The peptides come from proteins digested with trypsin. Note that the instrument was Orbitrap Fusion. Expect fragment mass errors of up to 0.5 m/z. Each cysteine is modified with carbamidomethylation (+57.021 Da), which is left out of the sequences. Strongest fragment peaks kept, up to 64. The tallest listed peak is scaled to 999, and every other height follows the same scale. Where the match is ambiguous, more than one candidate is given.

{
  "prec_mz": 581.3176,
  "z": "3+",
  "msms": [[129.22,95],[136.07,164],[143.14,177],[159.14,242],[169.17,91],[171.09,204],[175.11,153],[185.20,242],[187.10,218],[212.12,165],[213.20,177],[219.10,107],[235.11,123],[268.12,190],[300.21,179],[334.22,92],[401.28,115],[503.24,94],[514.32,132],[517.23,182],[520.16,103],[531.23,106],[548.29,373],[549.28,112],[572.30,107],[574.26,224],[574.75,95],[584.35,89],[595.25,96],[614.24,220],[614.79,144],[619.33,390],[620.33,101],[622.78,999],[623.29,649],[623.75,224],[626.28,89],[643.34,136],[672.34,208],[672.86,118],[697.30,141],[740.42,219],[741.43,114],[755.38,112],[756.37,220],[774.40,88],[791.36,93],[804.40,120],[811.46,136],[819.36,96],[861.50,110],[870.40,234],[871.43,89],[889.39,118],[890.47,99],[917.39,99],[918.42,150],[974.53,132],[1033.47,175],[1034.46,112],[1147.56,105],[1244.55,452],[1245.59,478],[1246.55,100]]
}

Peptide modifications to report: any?
No modification to report.

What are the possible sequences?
{"VSVIVPNYNHAPYLR": "almost certain"}

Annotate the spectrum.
[(136.07, "imm. Y"), (159.14, "a2"), (175.11, "y1"), (187.10, "b2"), (268.12, "b3-H2O"), (517.23, "y8++"), (531.23, "y4-NH3"), (548.29, "y4"), (549.28, "y4 13C"), (574.26, "y9++"), (595.25, "b6"), (619.33, "y5"), (620.33, "y5 13C"), (622.78, "y10++"), (672.34, "y11++"), (756.37, "y6"), (870.40, "y7"), (871.43, "y7 13C"), (1033.47, "y8"), (1034.46, "y8 13C"), (1147.56, "y9"), (1244.55, "y10")]